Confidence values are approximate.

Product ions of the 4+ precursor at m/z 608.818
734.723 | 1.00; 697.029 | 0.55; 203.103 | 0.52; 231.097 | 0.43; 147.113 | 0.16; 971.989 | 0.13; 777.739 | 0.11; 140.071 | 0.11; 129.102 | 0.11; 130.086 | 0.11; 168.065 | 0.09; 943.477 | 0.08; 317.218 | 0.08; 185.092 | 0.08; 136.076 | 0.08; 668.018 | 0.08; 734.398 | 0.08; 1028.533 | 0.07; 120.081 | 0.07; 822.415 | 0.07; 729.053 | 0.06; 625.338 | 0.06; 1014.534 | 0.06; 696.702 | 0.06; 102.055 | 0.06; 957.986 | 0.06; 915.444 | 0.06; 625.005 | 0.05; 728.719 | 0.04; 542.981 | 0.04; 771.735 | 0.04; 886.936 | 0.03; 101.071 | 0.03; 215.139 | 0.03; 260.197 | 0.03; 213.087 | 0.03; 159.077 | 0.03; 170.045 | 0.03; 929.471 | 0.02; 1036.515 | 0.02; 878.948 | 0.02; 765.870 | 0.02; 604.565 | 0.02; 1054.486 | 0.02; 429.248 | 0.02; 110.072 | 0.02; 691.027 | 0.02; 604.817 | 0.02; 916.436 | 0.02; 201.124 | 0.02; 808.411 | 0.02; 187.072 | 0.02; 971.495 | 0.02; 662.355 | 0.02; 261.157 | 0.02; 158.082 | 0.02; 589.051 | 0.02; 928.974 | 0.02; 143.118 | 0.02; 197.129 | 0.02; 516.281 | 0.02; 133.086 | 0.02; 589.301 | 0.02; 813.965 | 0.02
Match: TEISEMN[+0.9840]RNISRLQAEIEGLK
Assignment confidence: low
Alternatives: TEISEMNRN[+0.9840]ISRLQAEIEGLK, very low; TEISEMNRNISRLQ[+0.9840]AEIEGLK, very low
Source protein: Keratin, type II cytoskeletal 8 (KRT8, P05787) | Position in protein: 305-325
Fragment matches, assuming the first:
101.07	immonium Q
102.06	immonium E
129.10	y1-18
130.09	y1-17
147.11	y1
159.08	int. EG-28
187.07	int. EG
201.12	int. IS
203.10	a2
213.09	b2-18
231.10	b2
260.20	y2
317.22	y3
542.98	y14(3+)
604.57	p-17(4+)
604.82	p-17(4+)+i
625.01	y16(3+)
625.34	y16(3+)+i
668.02	y17(3+)
697.03	y18(3+)
734.72	y19(3+)
777.74	y20(3+)
813.97	y14(2+)

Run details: The sample originates from Homo sapiens. Sample conditions: method: Q Exactive, LC-MS/MS. The proteins had been digested by trypsin. MS/MS fragmentation: HCD.